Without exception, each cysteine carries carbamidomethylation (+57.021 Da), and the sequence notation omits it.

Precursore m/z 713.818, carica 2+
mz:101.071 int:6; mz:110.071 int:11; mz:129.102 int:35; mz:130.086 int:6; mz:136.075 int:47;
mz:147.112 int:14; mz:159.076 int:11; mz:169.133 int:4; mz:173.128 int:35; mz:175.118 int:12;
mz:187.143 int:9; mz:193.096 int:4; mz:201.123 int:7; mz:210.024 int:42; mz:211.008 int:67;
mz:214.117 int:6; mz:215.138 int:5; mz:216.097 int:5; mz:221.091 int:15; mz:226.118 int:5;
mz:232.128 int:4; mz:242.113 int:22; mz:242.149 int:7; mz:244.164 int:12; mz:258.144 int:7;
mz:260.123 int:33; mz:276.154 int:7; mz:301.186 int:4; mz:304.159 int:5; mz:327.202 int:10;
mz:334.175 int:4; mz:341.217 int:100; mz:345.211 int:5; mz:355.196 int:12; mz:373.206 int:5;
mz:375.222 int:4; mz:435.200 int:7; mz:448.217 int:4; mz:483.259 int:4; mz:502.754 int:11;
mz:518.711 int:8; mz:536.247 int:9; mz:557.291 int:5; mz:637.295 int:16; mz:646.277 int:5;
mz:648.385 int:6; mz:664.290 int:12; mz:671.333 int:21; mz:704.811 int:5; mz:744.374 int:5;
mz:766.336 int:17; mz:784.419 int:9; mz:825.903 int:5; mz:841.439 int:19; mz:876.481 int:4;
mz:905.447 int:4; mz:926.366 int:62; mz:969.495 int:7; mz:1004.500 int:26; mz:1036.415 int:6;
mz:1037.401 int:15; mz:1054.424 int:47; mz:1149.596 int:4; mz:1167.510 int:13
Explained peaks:
175.118 y1 +R
304.159 y2 +E
435.200 y3 +M
536.247 y4 +T
637.295 y5 +T
766.336 y6 +E
926.366 y7 +C
1054.424 y8 +Q
1167.510 y9 +L
159.076 b2 +TG
260.123 b3 +T
373.206 b4 +L
1036.415 y8-18
1037.401 y8-17
518.711 y8-18^2+
242.113 b3-18
355.196 b4-18
232.128 a3
345.211 a4
704.811 p-18^2+
101.071 Imm-Q
Candidate sequences:
- TGTLQCETTMER - 0.99
Monoisotopic mass: 1425.6228 Da
Explained intensity: 34%
Bonds covered: 10 of 11
Species: Mus musculus
Measured neutral mass: 1425.621 Da
Residues the ladder does not order: T1-G2

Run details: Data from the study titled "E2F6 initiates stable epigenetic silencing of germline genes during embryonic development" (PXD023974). Organism(s): Mus musculus. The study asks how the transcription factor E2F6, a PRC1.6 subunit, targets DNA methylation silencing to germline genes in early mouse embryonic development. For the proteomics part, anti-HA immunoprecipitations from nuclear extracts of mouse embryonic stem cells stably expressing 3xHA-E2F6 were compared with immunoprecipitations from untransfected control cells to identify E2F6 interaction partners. MS instrument: Q Exactive Plus.